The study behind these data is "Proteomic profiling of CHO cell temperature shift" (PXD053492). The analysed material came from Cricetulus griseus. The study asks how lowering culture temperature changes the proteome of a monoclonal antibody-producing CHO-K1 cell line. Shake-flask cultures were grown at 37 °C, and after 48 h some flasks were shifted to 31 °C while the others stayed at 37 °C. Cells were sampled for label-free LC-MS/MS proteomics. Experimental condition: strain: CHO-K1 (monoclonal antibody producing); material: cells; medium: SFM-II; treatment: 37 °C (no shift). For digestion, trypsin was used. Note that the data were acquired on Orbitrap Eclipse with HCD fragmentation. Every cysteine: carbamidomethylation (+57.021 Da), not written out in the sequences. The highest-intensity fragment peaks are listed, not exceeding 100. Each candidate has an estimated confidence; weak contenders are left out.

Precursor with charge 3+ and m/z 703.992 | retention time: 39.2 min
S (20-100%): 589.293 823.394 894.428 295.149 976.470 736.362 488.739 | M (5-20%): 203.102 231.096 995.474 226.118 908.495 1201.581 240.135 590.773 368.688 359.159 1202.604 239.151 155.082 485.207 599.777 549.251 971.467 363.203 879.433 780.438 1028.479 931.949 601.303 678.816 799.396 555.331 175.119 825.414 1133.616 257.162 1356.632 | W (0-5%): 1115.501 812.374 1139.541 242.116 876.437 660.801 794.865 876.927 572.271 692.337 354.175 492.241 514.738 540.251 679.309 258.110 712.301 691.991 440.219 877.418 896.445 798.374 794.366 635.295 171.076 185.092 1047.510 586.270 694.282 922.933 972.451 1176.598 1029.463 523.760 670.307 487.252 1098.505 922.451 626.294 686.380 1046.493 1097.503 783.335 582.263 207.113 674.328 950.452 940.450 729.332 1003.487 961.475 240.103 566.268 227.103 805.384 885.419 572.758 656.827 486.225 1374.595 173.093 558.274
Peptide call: TEQKPGSAGDGSTASFPETSR
Chance of being right: 99%
PTMs: none
Formula: C86H136N26O36
Monoisotopic mass: 2108.9611 Da
Share of listed intensity explained: 60%
Bonds covered: 14 of 20
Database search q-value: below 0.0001
Neutral mass: 2108.954 Da
Stretches of unproven order: T1-E2, P5-A8, G9-D10, T19-S20
Peak labels: {"PG internal": 155.08, "TA internal": 173.09, "y1": 175.12, "a2": 203.10, "PE internal": 227.10, "b2": 231.10, "PGS internal": 242.12, "QK internal": 257.16, "EQ internal": 258.11, "y5++": 295.15, "b3": 359.16, "y3": 363.20, "y6++": 368.69, "b10++": 486.23, "b4": 487.25, "y4": 492.24, "b11++": 514.74, "b12-H2O++": 549.25, "y5-NH3": 572.27, "y5": 589.29, "b13-H2O++": 599.78, "b14-H2O++": 635.30, "b15-H2O++": 678.82, "b15-NH3++": 679.31, "y6": 736.36, "b8": 799.40, "y7-H2O": 805.38, "y17++": 812.37, "y7": 823.39, "y8-H2O": 876.44, "y8-NH3": 877.42, "y8": 894.43, "y19++": 940.45, "y9": 995.47, "b11": 1028.48, "b12-H2O": 1097.50, "b12-H2O isotope": 1098.51, "b12": 1115.50, "y11": 1139.54, "b15": 1374.60}